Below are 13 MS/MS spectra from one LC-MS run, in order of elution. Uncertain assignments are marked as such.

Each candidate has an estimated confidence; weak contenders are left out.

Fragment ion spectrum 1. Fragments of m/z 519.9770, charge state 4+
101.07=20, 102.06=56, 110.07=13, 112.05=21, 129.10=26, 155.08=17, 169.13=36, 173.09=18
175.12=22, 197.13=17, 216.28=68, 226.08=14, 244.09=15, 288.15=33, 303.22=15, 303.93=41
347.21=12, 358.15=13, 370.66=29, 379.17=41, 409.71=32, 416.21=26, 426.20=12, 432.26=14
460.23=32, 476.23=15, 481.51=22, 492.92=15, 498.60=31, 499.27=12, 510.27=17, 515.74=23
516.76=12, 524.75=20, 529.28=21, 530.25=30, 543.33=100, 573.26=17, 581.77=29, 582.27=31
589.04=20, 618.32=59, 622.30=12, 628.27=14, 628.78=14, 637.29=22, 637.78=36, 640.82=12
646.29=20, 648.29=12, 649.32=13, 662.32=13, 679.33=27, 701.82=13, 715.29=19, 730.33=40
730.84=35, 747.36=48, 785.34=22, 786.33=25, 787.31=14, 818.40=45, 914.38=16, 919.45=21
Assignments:
ion	m/z
y1	175.12
y2	303.22
y3	432.26
y5	618.32
y6	747.36
y7	818.40
y7++	409.71
y8	919.45
y8++	460.23
y9++	524.75
y10++	581.77
y11++	646.29
b2	288.15
b3	416.21
b6	715.29
b6++	358.15
b7	786.33
y6-NH3	730.33
y9-H2O++	515.74
y10-NH3++	573.26
y11-H2O++	637.29
y11-NH3++	637.78
Imm-Q	101.07
Imm-E	102.06
y10++ iso1	582.27
Proposed sequence: RMQN[Ammonia-loss]DSAENETAEGEEKR
Posterior probability: 45%
Alternatives: RMQNDSAEN[Ammonia-loss]ETAEGEEKR - 10%
Localization is not certain.
Observed mass: 2075.879 Da

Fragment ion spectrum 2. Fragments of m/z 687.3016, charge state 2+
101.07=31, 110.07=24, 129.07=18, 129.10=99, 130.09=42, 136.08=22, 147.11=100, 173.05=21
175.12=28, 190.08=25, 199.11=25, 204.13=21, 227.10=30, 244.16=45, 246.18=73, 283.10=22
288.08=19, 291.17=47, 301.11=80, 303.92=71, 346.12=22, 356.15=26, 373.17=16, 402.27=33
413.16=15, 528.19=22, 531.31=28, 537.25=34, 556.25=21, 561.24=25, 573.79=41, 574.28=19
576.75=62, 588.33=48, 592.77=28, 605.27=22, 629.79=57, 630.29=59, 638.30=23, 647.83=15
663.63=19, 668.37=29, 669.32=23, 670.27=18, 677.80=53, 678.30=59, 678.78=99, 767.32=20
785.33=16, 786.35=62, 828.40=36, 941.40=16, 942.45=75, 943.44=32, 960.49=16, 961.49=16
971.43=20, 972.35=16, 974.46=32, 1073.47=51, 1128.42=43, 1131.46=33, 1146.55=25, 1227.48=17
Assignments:
ion	m/z
y1	147.11
y2	246.18
y4	402.27
y5	531.31
y6	668.37
y7	828.40
y8	942.45
y9++	537.25
y11++	629.79
b2	173.05
b3	301.11
b10	1128.42
b11	1227.48
y1-H2O	129.10
y1-NH3	130.09
y10-NH3++	592.77
b3-H2O	283.10
b5-H2O	528.19
parent-H2O++	678.30
Imm-Q	101.07
Imm-H	110.07
y11++ iso1	630.29
Proposed sequence: N[Deamidated]GQMNC[Carbamidomethyl]HEGVVK
Posterior probability: 99%
Alternatives: nothing close
Modified residues: deamidation on N1 and carbamidomethylation on C6
Taxon: Mus musculus
Observed mass: 1372.589 Da
Residues the ladder does not order: G9-V10

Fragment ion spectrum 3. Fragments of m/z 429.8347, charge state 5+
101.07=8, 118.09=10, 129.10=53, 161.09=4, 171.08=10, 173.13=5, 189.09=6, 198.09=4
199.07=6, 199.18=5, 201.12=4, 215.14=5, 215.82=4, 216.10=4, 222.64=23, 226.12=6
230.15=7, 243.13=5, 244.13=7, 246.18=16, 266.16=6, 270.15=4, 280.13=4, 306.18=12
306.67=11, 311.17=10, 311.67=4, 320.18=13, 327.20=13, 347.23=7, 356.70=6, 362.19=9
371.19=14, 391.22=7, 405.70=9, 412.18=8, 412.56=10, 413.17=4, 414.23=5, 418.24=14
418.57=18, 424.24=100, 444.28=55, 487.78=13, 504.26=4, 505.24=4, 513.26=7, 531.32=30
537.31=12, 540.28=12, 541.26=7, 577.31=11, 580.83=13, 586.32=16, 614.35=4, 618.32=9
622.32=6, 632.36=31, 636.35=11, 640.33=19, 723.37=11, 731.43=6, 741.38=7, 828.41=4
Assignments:
ion	m/z
y3++	161.09
y5	531.32
y5++	266.16
y6	632.36
y1-H2O	129.10
y6-H2O	614.35
Proposed sequence: AYIAPHTIIVGDFNTPLSSK isolated at M+1
Posterior probability: 30%
Alternatives: LEC[Carbamidomethyl]IARDAELVDKSVADLK - 5%
More than one peptide fits the precursor and some of the fragments.
Observed mass: 2144.137 Da (M+1 peak)

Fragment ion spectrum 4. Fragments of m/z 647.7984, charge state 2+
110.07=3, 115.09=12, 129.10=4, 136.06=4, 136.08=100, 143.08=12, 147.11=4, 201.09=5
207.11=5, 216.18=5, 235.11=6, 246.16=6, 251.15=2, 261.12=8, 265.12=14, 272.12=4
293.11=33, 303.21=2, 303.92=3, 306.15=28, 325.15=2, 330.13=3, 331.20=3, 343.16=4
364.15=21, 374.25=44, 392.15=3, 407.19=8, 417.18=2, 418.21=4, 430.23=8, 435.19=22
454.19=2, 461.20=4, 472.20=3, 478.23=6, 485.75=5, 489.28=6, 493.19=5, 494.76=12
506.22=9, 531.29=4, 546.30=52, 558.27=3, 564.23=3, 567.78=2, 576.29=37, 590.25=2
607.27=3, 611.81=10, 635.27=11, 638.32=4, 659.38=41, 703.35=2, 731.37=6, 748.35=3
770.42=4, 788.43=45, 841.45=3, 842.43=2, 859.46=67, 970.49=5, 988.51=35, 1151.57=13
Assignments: no assignments
Proposed sequence: unidentified
Observed mass: 1293.582 Da

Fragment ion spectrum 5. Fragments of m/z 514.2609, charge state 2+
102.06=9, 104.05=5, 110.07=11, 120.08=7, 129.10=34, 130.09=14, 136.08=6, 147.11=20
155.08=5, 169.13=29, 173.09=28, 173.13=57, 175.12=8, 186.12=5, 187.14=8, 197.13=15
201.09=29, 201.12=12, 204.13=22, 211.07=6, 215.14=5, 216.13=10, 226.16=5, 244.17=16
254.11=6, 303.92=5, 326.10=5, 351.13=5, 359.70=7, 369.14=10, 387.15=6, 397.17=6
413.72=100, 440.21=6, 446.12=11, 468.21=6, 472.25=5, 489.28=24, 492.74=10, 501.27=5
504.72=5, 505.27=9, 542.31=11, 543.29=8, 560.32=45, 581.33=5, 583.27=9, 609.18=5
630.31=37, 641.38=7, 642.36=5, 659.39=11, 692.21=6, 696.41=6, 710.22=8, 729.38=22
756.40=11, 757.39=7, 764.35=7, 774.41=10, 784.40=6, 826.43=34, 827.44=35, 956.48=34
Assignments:
ion	m/z
y1	175.12
y4	489.28
y5	560.32
y6	659.39
y7	756.40
y8	827.44
y9	956.48
b2	201.09
b4	369.14
b5	468.21
y4-NH3	472.25
y5-H2O	542.31
y5-NH3	543.29
y6-H2O	641.38
y6-NH3	642.36
b3-H2O	254.11
b4-H2O	351.13
a2	173.09
a5	440.21
EAD[Dehydrated]V internal	397.17
Imm-E	102.06
Proposed sequence: AEAD[Dehydrated]VASLNR
Posterior probability: 70%
Alternatives: nothing close
Observed mass: 1026.507 Da

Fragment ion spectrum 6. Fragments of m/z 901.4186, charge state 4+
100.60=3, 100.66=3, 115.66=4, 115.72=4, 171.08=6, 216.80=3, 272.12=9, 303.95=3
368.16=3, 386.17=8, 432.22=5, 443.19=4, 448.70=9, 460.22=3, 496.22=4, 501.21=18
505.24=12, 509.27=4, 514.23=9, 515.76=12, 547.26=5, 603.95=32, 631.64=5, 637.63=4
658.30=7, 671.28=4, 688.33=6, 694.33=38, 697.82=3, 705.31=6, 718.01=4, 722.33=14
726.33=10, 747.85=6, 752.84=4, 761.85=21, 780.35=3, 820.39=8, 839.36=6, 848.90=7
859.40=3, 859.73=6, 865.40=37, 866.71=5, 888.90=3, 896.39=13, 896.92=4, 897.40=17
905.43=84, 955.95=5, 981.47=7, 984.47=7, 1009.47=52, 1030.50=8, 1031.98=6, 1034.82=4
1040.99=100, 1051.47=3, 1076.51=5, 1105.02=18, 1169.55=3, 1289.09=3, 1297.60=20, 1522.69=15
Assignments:
ion	m/z
y4	432.22
y10	1030.50
y10++	515.76
y13++	658.30
y15++	722.33
y17++	820.39
y17+++	547.26
y18++	848.90
y19++	905.43
y19+++	603.95
y20++	955.95
y20+++	637.63
y21++	984.47
y22++	1040.99
y22+++	694.33
y23++	1076.51
y23+++	718.01
y24++	1105.02
y28++	1297.60
y28+++	865.40
y34+++	1034.82
b5	501.21
b7	671.28
b9	839.36
b10	896.39
b10++	448.70
b11	1009.47
b11++	505.24
b15++	697.82
b16++	726.33
b17	1522.69
b17++	761.85
b20++	897.40
y22-H2O++	1031.98
y28-NH3++	1289.09
b17-H2O++	752.84
b20-NH3++	888.90
a11	981.47
parent-H2O++++	896.92
P[Oxidation]G internal	171.08
P[Oxidation]GT internal	272.12
P[Oxidation]GSQ internal	386.17
P[Oxidation]GSQG internal	443.19
P[Oxidation]GPAGL internal	509.27
P[Oxidation]GSQGA internal	514.23
Proposed sequence: GDRGDP[Oxidation]GPAGLP[Oxidation]GSQGAP[Oxidation]GTP[Oxidation]GPVGAP[Oxidation]GDAGQRGEP[Oxidation]GSR
Posterior probability: 40%
Alternatives: nothing close
Observed mass: 3601.645 Da

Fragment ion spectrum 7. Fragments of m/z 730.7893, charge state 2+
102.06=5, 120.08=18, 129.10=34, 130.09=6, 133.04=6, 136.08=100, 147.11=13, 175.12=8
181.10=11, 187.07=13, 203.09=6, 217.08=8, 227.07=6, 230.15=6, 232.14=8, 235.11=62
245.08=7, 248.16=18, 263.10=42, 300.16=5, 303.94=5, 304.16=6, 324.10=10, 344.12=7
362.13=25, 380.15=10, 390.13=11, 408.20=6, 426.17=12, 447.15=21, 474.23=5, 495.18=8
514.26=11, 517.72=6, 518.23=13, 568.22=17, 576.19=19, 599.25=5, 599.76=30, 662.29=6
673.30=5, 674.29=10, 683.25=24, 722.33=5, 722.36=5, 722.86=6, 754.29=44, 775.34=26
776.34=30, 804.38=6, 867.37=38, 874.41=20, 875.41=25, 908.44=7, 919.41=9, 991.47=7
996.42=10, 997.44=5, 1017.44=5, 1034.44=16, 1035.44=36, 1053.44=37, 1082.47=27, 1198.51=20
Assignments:
ion	m/z
y1	147.11
y2	248.16
y4	568.22
y5	683.25
y6	754.29
y7	867.37
y8	996.42
y9	1053.44
b2	245.08
y1-H2O	129.10
y1-NH3	130.09
y2-H2O	230.15
b2-H2O	227.07
b3-H2O	390.13
b4-H2O	447.15
b5-H2O	576.19
a1	102.06
a2	217.08
a3	380.15
GE internal	187.07
GEL internal	300.16
Imm-C(cam)	133.04
Imm-Y	136.08
Proposed sequence: EN[Deamidated]YGELADC[Carbamidomethyl]C[Carbamidomethyl]TK
Posterior probability: 98%
Alternatives: nothing close
Modified residues: deamidation on N2, carbamidomethylation on C9 and carbamidomethylation on C10
Taxon: Mus musculus
Observed mass: 1459.564 Da
Residues the ladder does not order: E1-N2

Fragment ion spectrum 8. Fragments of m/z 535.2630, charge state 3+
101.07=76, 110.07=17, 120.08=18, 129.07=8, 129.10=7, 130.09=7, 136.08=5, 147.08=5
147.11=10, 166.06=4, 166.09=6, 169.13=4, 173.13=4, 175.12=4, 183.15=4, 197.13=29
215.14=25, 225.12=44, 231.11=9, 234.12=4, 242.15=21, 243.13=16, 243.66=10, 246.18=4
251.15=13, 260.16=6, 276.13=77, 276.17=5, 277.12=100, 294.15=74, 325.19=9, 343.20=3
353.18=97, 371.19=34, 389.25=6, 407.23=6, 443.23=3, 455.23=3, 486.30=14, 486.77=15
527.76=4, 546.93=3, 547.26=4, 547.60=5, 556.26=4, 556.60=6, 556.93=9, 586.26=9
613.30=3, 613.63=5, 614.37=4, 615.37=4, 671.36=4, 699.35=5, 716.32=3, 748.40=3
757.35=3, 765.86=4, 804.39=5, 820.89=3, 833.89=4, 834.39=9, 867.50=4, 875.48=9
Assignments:
ion	m/z
y1	147.11
y2	246.18
y7	804.39
b2	251.15
b5	586.26
b6	699.35
y1-H2O	129.10
y1-NH3	130.09
y6-H2O	671.36
Imm-H	110.07
Imm-Y	136.08
Proposed sequence: LHYGDLTDST[Dehydrated]C[Carbamidomethyl]LVK
Posterior probability: 20%
Alternatives: LHYGDLTDS[Dehydrated]TC[Carbamidomethyl]LVK - 15%
Localization is not certain.
Observed mass: 1602.767 Da

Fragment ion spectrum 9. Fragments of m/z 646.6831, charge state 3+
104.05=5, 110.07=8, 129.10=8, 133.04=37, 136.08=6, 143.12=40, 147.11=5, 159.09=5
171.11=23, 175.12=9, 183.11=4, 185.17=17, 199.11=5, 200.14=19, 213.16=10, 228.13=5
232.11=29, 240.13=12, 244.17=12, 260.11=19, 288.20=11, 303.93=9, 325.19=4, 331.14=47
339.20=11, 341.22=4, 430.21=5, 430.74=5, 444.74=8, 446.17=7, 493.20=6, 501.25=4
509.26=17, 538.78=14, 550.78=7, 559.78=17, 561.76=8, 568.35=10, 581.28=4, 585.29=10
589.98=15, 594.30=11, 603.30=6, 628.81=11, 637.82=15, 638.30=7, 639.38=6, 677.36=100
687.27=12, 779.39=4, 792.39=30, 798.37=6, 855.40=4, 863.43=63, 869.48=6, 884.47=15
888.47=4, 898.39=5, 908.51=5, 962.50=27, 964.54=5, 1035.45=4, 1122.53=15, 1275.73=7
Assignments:
ion	m/z
y1	147.11
y2	244.17
y5	568.35
y6	639.38
y8	869.48
y12	1275.73
y16++	884.47
y16+++	589.98
b2	171.11
y1-H2O	129.10
y9-H2O	964.54
a2	143.12
Imm-H	110.07
Proposed sequence: VAPEEHPT[Dehydrated]LLTEAPLNPK
Posterior probability: 20%
Alternatives: VAPEE[Dehydrated]HPTLLTEAPLNPK - 5%; VAPE[Dehydrated]EHPTLLTEAPLNPK - 5%
Localization is not certain.
Observed mass: 1937.027 Da

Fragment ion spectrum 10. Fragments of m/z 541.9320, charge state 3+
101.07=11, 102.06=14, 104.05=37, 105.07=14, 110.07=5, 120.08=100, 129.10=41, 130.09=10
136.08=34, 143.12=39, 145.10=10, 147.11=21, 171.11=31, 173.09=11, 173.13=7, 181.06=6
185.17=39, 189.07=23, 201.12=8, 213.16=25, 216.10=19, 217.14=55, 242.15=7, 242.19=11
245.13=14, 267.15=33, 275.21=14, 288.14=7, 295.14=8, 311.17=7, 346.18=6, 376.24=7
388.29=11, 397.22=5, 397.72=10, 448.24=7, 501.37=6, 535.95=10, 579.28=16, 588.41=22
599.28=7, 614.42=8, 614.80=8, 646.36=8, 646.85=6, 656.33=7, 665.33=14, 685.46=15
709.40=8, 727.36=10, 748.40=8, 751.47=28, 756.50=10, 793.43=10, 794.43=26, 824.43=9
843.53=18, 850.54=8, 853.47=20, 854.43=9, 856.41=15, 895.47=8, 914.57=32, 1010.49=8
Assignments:
ion	m/z
y1	147.11
y6	709.40
y7	824.43
y8	895.47
y8++	448.24
y9	1010.49
y10++	579.28
y11++	614.80
y12++	665.33
b2	295.14
y1-H2O	129.10
y1-NH3	130.09
y12-H2O++	656.33
a2	267.15
Imm-F	120.08
Imm-Y	136.08
Proposed sequence: FFTAFDAN[Deamidated]GRYSVK
Posterior probability: 95%
Alternatives: nothing close
Modified residues: deamidation on N8
Taxon: Mus musculus
Observed mass: 1622.774 Da
Residues the ladder does not order: G9-V13

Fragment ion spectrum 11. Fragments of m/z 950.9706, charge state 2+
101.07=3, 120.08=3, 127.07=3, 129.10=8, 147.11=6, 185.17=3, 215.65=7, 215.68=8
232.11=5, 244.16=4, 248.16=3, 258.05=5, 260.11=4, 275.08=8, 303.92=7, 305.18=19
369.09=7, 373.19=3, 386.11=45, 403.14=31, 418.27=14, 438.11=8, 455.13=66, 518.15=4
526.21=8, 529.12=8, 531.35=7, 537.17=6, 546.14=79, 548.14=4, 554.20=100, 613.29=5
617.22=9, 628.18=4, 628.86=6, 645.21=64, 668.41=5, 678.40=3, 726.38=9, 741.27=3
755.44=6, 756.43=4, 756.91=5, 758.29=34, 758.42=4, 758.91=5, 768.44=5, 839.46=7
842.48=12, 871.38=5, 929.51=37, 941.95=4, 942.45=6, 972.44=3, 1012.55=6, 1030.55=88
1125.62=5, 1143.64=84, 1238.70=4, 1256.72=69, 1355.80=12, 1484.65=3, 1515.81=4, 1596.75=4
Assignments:
ion	m/z
y1	147.11
y2	248.16
y3	305.18
y4	418.27
y5	531.35
y6	668.41
y7	755.44
y8	842.48
y9	929.51
y10	1030.55
y11	1143.64
y12	1256.72
y12++	628.86
y13	1355.80
y13++	678.40
y14++	758.42
b2	275.08
b3	386.11
b4	546.14
b5	645.21
b6	758.29
b7	871.38
b14	1596.75
y1-H2O	129.10
y11-H2O	1125.62
y12-H2O	1238.70
b2-NH3	258.05
b3-NH3	369.09
b4-NH3	529.12
b5-NH3	628.18
b6-NH3	741.27
a4	518.15
a5	617.22
parent-H2O++	941.95
parent-NH3++	942.45
C[Carbamidomethyl]V-CO internal	232.11
C[Carbamidomethyl]V internal	260.11
C[Carbamidomethyl]VI internal	373.19
Proposed sequence: C[Carbamidomethyl]NQ[Ammonia-loss]C[Carbamidomethyl]VIITSSSHLLGTK
Posterior probability: 65%
Alternatives: C[Carbamidomethyl]N[Ammonia-loss]QC[Carbamidomethyl]VIITSSSHLLGTK - 10%
Localization is not certain.
Observed mass: 1899.927 Da

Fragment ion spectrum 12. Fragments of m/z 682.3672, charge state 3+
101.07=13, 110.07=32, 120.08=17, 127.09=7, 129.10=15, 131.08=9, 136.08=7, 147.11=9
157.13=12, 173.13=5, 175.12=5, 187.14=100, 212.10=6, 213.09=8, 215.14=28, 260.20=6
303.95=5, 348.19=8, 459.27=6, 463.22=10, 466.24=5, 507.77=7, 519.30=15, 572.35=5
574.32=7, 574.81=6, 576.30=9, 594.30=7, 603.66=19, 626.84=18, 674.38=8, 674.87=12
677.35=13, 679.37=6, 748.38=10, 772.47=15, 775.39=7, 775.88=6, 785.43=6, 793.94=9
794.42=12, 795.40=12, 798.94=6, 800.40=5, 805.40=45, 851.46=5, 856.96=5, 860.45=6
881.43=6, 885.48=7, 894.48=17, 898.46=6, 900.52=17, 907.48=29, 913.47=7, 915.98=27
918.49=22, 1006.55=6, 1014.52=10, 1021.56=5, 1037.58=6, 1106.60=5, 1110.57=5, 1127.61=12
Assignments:
ion	m/z
y1	147.11
y3	348.19
y4	463.22
y5	576.30
y6	677.35
y7	748.38
y8	805.40
y9	918.49
y14++	793.94
y15++	851.46
y16++	915.98
b2	215.14
b8	1014.52
b8++	507.77
b9	1127.61
y1-H2O	129.10
y14-NH3++	785.43
y16-NH3++	907.48
b9-NH3	1110.57
a2	187.14
Proposed sequence: TIEDLRDK[Carbamyl]ILGATIDNSK
Posterior probability: 85%
Alternatives: nothing close
Modified residues: carbamylation on K8
Taxon: Mus musculus
Observed mass: 2044.080 Da
Residues the ladder does not order: T1-I2, L5-K8, N16-S17

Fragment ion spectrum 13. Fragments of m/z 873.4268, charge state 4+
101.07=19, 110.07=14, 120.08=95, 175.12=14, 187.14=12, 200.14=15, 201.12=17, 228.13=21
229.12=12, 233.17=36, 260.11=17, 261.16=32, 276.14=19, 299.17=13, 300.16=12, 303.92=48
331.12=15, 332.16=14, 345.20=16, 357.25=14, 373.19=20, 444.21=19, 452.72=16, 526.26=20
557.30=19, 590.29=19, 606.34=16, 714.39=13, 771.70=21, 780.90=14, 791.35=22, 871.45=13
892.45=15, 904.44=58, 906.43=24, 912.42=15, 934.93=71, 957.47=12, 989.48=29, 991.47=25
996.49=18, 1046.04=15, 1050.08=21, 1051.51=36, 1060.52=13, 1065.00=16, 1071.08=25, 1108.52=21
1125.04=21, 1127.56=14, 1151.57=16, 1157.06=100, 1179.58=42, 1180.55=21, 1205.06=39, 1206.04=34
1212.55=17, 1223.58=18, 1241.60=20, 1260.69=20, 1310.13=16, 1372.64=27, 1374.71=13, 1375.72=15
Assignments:
ion	m/z
y1	175.12
y5	606.34
y17++	996.49
y18++	1060.52
y19++	1125.04
y20++	1205.06
y22++	1310.13
b2	201.12
b4	444.21
b5	557.30
b8	871.45
y18-H2O++	1051.51
ALD internal	300.16
SQD internal	331.12
MVT internal	332.16
Imm-Q	101.07
Imm-H	110.07
Imm-F	120.08
Proposed sequence: ISQDLLSNPLC[Carbamidomethyl]EQDQDFLHMVTALDTAMKR isolated at M+1
Posterior probability: 90%
Alternatives: nothing close
Modified residues: carbamidomethylation on C11
Taxon: Mus musculus
Observed mass: 3489.678 Da (M+1 peak)
Residues the ladder does not order: I1-S2, Q3-D4, L6-N8, P9-L10, D14-D25, T26-K29

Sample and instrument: Material from Mus musculus was analysed. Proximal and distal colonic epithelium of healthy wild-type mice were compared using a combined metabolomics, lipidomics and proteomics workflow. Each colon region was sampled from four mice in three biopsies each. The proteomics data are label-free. The sample: genotype: wild type; health: healthy. Proteins were proteolysed with trypsin. Peptides were fragmented with HCD and the spectra were recorded on Q Exactive HF-X.